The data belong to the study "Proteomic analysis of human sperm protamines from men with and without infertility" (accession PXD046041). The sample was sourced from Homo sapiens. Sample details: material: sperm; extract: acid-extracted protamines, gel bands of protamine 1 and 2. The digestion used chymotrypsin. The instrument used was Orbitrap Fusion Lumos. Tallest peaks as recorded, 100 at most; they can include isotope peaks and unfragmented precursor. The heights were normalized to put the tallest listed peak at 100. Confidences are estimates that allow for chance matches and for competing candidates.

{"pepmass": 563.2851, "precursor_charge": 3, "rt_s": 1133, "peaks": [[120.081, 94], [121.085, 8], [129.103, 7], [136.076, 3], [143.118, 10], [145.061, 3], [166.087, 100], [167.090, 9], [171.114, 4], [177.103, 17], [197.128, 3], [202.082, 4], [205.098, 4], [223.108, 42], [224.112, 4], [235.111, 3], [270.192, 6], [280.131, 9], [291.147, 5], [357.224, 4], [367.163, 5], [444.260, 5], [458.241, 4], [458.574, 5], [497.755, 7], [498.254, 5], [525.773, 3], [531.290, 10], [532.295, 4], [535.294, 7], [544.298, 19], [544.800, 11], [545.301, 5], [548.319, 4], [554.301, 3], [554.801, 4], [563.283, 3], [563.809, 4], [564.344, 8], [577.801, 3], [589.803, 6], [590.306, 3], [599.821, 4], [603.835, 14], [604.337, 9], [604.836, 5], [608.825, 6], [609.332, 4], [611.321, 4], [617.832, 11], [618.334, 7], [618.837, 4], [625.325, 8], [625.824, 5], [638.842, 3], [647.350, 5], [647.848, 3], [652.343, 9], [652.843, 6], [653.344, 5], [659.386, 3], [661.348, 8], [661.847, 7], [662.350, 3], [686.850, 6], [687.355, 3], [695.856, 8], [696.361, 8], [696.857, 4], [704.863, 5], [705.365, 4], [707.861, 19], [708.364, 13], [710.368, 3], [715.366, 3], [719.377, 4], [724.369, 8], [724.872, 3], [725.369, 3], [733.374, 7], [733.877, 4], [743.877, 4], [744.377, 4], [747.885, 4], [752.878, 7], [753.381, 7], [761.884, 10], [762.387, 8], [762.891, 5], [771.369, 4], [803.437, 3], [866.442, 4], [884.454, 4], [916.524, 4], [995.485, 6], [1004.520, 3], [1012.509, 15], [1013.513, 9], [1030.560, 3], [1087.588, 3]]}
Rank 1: RISSSKGSLGGGFSSGGF
Confidence: 0.99
Close rivals: -
PTMs: none
Formula: C72H114N22O25
Monoisotopic mass: 1686.8325 Da
Mass error: +0.5 ppm
Intensity explained: 67%
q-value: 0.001
Neutral mass: 1686.833 Da
Residues whose order the peaks leave open: R1-I2, G7-S8
Fragment ions:
- 166.09: y(1)
- 223.11: y(2)
- 280.13: y(3)
- 367.16: y(4)
- 270.19: b(2)
- 357.22: b(3)
- 444.26: b(4)
- 531.29: b(5)
- 659.39: b(6)
- 803.44: b(8)
- 916.52: b(9)
- 1030.56: b(11)
- 1087.59: b(12)
- 544.30: b(12)^2
- 617.83: b(13)^2
- 661.35: b(14)^2
- 704.86: b(15)^2
- 733.37: b(16)^2
- 761.88: b(17)^2
- 205.10: y(2)-H2O
- 535.29: b(12)-H2O^2
- 608.83: b(13)-H2O^2
- 652.34: b(14)-H2O^2
- 695.86: b(15)-H2O^2
- 724.37: b(16)-H2O^2
- 752.88: b(17)-H2O^2
- 563.28: precursor^3
- 143.12: LG-CO internal
- 145.06: GS internal
- 171.11: LG internal
- 202.08: SGG internal
- 120.08: imm F
- 121.09: imm F 13C
- 167.09: y(1) 13C
- 224.11: y(2) 13C
- 532.30: b(5) 13C
- 544.80: b(12)^2 13C
- 545.30: b(12)^2 13C2
- 609.33: b(13)-H2O^2 13C
- 618.33: b(13)^2 13C
- 618.84: b(13)^2 13C2
- 652.84: b(14)-H2O^2 13C
- 653.34: b(14)-H2O^2 13C2
- 661.85: b(14)^2 13C
- 662.35: b(14)^2 13C2
- 696.36: b(15)-H2O^2 13C
- 696.86: b(15)-H2O^2 13C2
- 705.37: b(15)^2 13C
- 724.87: b(16)-H2O^2 13C
- 725.37: b(16)-H2O^2 13C2
- 733.88: b(16)^2 13C
- 753.38: b(17)-H2O^2 13C
- 762.39: b(17)^2 13C
- 762.89: b(17)^2 13C2